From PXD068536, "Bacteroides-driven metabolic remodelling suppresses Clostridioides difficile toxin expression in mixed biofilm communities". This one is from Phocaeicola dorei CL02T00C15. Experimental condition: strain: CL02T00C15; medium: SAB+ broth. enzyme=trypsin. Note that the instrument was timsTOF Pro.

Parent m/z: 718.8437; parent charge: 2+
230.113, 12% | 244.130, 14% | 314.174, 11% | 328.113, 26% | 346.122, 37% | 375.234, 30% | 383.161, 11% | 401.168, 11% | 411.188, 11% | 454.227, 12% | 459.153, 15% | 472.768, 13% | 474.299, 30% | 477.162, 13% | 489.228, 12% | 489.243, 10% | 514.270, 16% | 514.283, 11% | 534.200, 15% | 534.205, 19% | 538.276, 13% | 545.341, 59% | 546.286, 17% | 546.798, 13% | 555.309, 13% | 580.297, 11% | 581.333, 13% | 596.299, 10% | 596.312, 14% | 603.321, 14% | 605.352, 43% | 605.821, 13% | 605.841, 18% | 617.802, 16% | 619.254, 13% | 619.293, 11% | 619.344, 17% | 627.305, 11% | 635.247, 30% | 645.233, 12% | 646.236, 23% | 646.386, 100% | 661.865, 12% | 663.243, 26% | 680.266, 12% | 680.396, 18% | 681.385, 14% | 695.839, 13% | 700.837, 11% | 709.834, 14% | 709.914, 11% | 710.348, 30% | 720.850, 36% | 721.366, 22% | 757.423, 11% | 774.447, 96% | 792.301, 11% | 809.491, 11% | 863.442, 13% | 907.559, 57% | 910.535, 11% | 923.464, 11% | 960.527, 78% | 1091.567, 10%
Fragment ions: {"y3 +TVR": 375.234, "y4 +V": 474.299, "y5 +A": 545.341, "y6 +T": 646.386, "y7 +Q": 774.447, "y8 +W": 960.527, "y9 +M": 1091.567, "y9^2": 546.286, "b3 +ESE": 346.122, "b4 +M": 477.162, "b5 +W": 663.243, "y7-NH3": 757.423, "b3-H2O": 328.113, "b4-H2O": 459.153, "b5-H2O": 645.233, "a5": 635.247, "prec-H2O^2": 709.834, "int QT": 230.113, "int SEMW": 534.200}
Potential peptides: {"ESEMWQTAVTVR": "99%"}
Theoretical neutral mass: 1435.6766 Da | Explained intensity: 47% | Bonds covered: 7 of 11 | Protein match: Ketol-acid reductoisomerase (ilvC, A0A5C6LHS7) | Observed mass: 1435.673 Da